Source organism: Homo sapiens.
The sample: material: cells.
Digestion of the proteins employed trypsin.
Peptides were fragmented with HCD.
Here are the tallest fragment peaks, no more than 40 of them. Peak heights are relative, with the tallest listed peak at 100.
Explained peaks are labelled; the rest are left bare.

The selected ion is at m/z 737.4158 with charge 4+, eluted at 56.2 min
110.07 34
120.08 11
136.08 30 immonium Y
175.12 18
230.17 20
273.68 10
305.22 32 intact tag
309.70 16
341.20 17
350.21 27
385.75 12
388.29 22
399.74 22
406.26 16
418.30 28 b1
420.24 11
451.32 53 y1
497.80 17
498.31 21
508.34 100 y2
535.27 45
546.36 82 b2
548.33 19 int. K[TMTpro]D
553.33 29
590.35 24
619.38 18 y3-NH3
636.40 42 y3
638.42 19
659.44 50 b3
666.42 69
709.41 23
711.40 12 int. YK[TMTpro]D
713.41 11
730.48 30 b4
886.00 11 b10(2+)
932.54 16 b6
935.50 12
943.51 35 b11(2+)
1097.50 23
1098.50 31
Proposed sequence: [TMTpro]-LQIASDENYK[TMTpro]DPTNLQGK[TMTpro]
Posterior probability: 99%
Mods: a TMTpro tag on the N-terminus, a TMTpro tag on K10 and a TMTpro tag on K18; Chemical formula: C111[13C]21H215N27[15N]6O41; Calculated monoisotopic mass: 2945.6280 Da; Precursor mass error: +2.1 ppm; Bond coverage: 10 of 17; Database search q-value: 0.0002; Protein's organism: Homo sapiens; Neutral mass: 2945.634 Da